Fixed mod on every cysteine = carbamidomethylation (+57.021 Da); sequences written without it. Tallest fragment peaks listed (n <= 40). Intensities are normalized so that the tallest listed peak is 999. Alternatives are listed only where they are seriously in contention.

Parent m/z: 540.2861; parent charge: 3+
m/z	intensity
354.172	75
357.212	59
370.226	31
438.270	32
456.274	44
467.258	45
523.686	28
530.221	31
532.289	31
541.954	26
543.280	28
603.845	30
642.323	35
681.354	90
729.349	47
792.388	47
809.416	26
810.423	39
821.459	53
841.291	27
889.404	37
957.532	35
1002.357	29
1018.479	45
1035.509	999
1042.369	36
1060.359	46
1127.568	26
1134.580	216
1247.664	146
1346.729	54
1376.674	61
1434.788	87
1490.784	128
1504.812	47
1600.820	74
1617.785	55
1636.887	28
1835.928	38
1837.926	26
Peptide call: GAGSVLVPEQGGYKEK
P(correct): 0.90
PTMs: none | Error: +0.1 ppm | Explained intensity: 64% | Bond coverage: 7 of 15 | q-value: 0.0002 | From protein: TNF receptor-associated factor 3 (Traf3, Q60803) | Measured neutral mass: 1617.836 Da
Peak labels:
354.172	b5-H2O
357.212	internal-GSVL
467.258	b6-H2O
681.354	y6
792.388	y7-NH3
809.416	y7
1018.479	y9-NH3
1035.509	y9
1134.580	y10
1247.664	y11
1346.729	y12
1490.784	y14

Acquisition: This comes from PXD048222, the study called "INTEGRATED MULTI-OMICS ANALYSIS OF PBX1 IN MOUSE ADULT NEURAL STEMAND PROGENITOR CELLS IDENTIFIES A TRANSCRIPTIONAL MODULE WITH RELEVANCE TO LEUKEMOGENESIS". Origin (species): Mus musculus. The peptides come from proteins digested with trypsin. Run on timsTOF Pro 2. Peaks come from MaxQuant's processed lists, in which most multiply charged fragments are given as 1+.